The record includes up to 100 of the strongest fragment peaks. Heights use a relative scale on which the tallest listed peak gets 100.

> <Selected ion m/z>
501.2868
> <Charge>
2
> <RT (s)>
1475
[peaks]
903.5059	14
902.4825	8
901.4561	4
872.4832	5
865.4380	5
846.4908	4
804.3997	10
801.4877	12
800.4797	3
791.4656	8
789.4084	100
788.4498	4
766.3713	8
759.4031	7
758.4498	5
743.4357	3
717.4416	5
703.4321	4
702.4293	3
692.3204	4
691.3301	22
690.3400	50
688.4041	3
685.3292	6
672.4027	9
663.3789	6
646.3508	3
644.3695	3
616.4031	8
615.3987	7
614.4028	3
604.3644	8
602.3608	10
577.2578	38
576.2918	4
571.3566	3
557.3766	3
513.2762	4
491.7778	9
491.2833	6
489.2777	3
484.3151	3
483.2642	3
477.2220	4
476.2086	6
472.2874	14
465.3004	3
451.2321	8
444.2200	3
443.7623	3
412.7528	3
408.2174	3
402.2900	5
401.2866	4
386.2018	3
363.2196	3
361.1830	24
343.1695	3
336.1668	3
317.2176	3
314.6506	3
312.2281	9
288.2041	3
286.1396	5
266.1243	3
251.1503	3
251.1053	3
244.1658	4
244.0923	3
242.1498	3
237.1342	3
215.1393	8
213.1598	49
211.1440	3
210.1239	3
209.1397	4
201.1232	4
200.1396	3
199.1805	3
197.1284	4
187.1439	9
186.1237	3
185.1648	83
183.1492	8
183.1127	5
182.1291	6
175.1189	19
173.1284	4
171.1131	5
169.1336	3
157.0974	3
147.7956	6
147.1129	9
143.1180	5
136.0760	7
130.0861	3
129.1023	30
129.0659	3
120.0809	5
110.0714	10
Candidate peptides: {"VIVITDGER": "99%"}
Mods: none | Mass error: +3.7 ppm | Share of listed intensity explained: 46% | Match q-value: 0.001 | Neutral mass: 1000.559 Da
Marked peaks:
175.12  y1 +R
361.18  y3 +GE
476.21  y4 +D
577.26  y5 +T
690.34  y6 +I
789.41  y7 +V
213.16  b2 +VI
312.23  b3 +V
343.17  y3-H2O
386.20  y7-H2O²⁺
185.16  a2
187.14  internal-IT-CO
197.13  internal-IT-H2O
215.14  internal-IT

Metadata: enzyme=trypsin. Instrument: LTQ Orbitrap; fragmentation: HCD.